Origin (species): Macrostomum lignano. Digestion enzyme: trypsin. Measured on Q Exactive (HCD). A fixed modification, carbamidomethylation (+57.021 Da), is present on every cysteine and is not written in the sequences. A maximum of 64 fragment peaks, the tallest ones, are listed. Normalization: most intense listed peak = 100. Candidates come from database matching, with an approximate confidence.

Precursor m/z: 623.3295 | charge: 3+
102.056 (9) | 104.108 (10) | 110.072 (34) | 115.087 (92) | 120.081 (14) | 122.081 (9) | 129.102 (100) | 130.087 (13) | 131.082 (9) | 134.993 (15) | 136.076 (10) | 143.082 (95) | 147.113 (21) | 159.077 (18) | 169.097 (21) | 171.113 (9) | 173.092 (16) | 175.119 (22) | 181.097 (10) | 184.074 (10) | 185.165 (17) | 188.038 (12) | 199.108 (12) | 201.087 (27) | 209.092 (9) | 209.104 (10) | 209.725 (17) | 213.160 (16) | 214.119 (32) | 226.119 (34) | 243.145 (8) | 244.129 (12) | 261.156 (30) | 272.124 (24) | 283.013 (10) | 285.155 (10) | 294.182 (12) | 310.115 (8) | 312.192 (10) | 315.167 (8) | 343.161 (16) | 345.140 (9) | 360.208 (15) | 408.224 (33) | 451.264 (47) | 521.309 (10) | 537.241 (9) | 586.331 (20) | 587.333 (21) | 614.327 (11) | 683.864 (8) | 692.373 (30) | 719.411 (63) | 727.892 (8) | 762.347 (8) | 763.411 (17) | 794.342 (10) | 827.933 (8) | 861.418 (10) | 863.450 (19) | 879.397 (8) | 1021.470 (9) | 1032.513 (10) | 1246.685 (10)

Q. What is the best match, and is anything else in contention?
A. AAAEAAHGDLNKPTIFNK [0.99]

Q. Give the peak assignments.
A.
ion	m/z
y1 +K	147.113
y2 +N	261.156
y2++	131.082
y3 +F	408.224
y4 +I	521.309
y6 +PT	719.411
y6++	360.208
y11	1246.685
y12++ +H	692.373
y13++ +A	727.892
y14++ +A	763.411
y15++ +E	827.933
y16++ +A	863.450
b2 +AA	143.082
b3 +A	214.119
b4 +E	343.161
b9	794.342
b11 +LN	1021.470
y1-H2O	129.102
y1-NH3	130.087
y2-H2O	243.145
y2-NH3	244.129
y10-H2O++	586.331
y12-NH3++	683.864
a2	115.087
a4	315.167
int. PT-CO	171.113
int. AE-CO	173.092
int. PT-H2O	181.097
int. PT	199.108
int. AE	201.087
int. AH	209.104
int. AAE	272.124
int. PTI-H2O	294.182
int. HGD	310.115
int. PTI	312.192
E immonium	102.056
H immonium	110.072
F immonium	120.081

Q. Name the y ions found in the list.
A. y1, y2, y3, y4, y6, y11, y12, y13, y14, y15 and y16.